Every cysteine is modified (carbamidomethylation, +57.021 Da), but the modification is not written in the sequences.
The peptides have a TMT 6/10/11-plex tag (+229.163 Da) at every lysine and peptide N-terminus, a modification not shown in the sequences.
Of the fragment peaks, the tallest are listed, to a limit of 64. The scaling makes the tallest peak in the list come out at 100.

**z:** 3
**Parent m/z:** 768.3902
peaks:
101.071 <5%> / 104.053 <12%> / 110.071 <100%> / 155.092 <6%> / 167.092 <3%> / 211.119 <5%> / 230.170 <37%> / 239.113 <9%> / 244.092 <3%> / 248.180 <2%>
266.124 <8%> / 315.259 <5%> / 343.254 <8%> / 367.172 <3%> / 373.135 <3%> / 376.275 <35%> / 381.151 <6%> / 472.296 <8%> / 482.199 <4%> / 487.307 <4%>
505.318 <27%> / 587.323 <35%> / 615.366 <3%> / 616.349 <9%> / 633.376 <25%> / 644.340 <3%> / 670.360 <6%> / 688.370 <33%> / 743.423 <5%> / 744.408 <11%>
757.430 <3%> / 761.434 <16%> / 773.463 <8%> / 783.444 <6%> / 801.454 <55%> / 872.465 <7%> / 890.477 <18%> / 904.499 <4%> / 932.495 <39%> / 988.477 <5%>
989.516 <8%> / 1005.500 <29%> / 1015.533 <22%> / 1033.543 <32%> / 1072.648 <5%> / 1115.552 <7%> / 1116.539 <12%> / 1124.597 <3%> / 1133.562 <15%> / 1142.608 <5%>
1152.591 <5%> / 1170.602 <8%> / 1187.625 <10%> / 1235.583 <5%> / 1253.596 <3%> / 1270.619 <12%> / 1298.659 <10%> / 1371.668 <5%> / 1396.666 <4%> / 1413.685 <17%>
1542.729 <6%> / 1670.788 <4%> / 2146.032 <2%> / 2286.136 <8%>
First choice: LEDTLMTHQDEQQEK
Match probability: 0.99
Runners-up: none in contention
Mods: only the fixed ones | Chemical formula: C91[13C]8H161N23[15N]2O35S | Calculated monoisotopic mass: 2302.1517 Da | Error: -1.3 ppm | Intensity explained: 93% | Cleavages seen: 14 of 14 | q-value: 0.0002 | Observed mass: 2302.149 Da | Residues the ladder does not order: none
Fragment assignments:
ion	m/z
immonium H	110.071
b5	801.454
b6	932.495
cleaved tag	230.170
y1	376.275
b3	587.323
b4	688.370
b7	1033.543
y6	1005.500
y2	505.318
y3	633.376
b7-H2O	1015.533
y5	890.477
b10	1413.685
y4	761.434
y7	1133.562
y8	1270.619
immonium M	104.053
y7-NH3	1116.539
y4-NH3	744.408
b9	1298.659
internal-TH	239.113
y3-NH3	616.349
b2	472.296
internal-HQ	266.124
b8	1170.602
a5	773.463
b1	343.254
y5-H2O	872.465
y7-H2O	1115.552
b11	1542.729
internal-HQD	381.151
b4-H2O	670.360
b5-H2O	783.444
internal-TH-CO	211.119
a8	1142.608
b8-H2O	1152.591
a1	315.259
y4-H2O	743.423
y6-NH3	988.477
immonium Q	101.071
y9	1371.668
a6	904.499
y2-H2O	487.307
internal-THQD	482.199
b10-NH3	1396.666
b12	1670.788
internal-THQ	367.172
internal-QDE	373.135
y3-H2O	615.366
y8-NH3	1253.596
internal-QD	244.092

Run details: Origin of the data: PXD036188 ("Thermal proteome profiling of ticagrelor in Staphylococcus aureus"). Sampled organism(s): Staphylococcus aureus. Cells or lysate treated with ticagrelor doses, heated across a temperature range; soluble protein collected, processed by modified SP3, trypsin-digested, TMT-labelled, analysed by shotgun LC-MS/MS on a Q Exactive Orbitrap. Sample conditions: tmt mix: ticagrelor doses and temperatures (2D thermal proteome profiling). The digestion used trypsin. The mass spectrometer was Q Exactive.